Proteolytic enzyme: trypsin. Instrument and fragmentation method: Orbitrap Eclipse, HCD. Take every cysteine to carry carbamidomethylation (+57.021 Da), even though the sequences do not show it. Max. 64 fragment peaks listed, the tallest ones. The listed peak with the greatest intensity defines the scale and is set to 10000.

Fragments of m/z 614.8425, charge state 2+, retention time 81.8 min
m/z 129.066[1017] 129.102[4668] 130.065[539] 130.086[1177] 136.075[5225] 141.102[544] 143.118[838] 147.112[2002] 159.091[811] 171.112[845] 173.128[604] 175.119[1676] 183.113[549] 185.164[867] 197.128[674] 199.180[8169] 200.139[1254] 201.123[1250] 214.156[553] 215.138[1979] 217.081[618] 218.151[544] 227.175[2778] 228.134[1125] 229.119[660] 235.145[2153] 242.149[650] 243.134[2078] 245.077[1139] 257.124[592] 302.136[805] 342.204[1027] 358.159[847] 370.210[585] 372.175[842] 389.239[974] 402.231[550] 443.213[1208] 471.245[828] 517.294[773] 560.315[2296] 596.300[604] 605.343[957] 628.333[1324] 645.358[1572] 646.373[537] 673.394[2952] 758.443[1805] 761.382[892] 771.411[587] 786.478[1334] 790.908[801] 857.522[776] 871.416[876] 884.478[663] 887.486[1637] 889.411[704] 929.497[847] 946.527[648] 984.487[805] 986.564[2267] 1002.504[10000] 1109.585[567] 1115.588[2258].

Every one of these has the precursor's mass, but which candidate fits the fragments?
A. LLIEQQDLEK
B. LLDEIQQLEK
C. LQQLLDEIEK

Option: B; peptide: LLDEIQQLEK.

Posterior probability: 0.99
Fragment assignments:
y1-H2O	129.10
y1-NH3	130.09
y1	147.11
a2	199.18
b2	227.18
b3	342.20
int(LDE)	358.16
int(IQQ)	370.21
y3	389.24
b4	471.25
y4	517.29
y5-NH3	628.33
y5	645.36
y6	758.44
y7	887.49
y8-H2O	984.49
y8	1002.50
y9	1115.59